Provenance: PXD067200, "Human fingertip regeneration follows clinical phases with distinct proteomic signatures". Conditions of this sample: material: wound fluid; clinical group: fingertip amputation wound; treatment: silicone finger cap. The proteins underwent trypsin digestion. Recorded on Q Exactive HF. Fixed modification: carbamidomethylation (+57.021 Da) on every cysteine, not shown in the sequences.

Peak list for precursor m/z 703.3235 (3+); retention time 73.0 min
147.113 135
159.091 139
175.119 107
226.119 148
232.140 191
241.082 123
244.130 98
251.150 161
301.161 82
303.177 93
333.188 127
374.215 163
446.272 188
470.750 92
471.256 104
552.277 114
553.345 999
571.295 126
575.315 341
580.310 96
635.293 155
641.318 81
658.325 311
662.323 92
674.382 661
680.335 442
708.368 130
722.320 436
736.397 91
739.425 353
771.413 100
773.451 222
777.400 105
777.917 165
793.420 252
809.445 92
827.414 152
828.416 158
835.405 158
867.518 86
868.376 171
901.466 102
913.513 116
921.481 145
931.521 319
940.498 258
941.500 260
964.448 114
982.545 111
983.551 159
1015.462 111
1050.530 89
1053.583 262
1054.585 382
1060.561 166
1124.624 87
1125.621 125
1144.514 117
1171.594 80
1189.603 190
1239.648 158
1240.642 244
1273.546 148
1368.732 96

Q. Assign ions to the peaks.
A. y7 722.320, y7-64 658.325, y2 232.140, y4 374.215, y8 835.405, y6 635.293, b10 1273.546, b6 708.368, y6-64 571.295, b9 1144.514, y9 964.448, b8 1015.462, y1 175.119, y8-64 771.413, b5 580.310, y3 303.177

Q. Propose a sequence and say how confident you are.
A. ISHLEQCFEELSNM(ox)AAGR (98%)
Probable co-eluting peptide: LHTEAQIQEEGTVVELTGR, 3+, precursor 704.03. Ions: b2 251.150, y3 333.188, y4 446.272, b5 552.277, y5 575.315, y6 674.382, b6 680.335, y7 773.451, b7 793.420, b8 921.481, y9 931.521, y10 1060.561, y11 1189.603